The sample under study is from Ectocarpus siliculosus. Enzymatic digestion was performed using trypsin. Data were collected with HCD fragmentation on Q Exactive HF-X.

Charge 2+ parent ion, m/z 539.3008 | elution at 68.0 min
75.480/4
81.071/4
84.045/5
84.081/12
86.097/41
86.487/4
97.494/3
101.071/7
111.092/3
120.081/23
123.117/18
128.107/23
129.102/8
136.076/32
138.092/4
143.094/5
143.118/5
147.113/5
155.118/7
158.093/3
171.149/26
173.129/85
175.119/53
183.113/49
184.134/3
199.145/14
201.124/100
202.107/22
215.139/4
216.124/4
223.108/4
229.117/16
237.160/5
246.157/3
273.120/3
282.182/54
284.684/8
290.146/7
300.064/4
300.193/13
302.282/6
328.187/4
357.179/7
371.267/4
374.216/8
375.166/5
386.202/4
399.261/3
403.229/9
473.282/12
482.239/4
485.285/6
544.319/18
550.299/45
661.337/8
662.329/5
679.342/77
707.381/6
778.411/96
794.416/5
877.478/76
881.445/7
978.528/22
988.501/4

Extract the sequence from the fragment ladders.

The precursor sits at m/z 539.3008 with charge 2+, so the neutral mass is 1076.587 Da.

Stepping through the y ions from the C-terminus, beginning from water plus a proton (19.018):
y1 175.119: +156.101 = R
y2 290.146: +115.027 = D
y3 403.229: +113.083 = L/I
y4 550.299: +147.070 = F
y5 679.342: +129.043 = E
y6 778.411: +99.069 = V
y7 877.478: +99.067 = V
y8 978.528: +101.050 = T
Delta mass, final y ion to intact peptide (MH+): 99.07 = V

b ions read from the N-terminal end; the starting point is a proton (1.007):
b2 201.124: +200.117 = perhaps L/I + S, or T + V (order unknown)
b3 300.193: +99.069 = V
b4 399.261: +99.068 = V

The peptide assignment is VTVVEFLDR, for which the calculated mass is 1076.587 Da. The steps do not tell L from I, so the letters chosen there are not shown by the ladders.

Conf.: high, 99%
Ions assigned: {"imm E-H2O": 84.045, "imm L/I": 86.097, "imm F": 120.081, "y1-NH3": 158.093, "int VV-CO": 171.149, "a2": 173.129, "y1": 175.119, "b2-H2O": 183.113, "int VV": 199.145, "b2": 201.124, "int VE": 229.117, "y2-NH3": 273.120, "b3-H2O": 282.182, "y2": 290.146, "b3": 300.193, "int VVE": 328.187, "a4": 371.267, "y3-NH3": 386.202, "b4": 399.261, "y3": 403.229, "y4": 550.299, "y5-H2O": 661.337, "y5": 679.342, "y6": 778.411, "y7": 877.478, "y8": 978.528}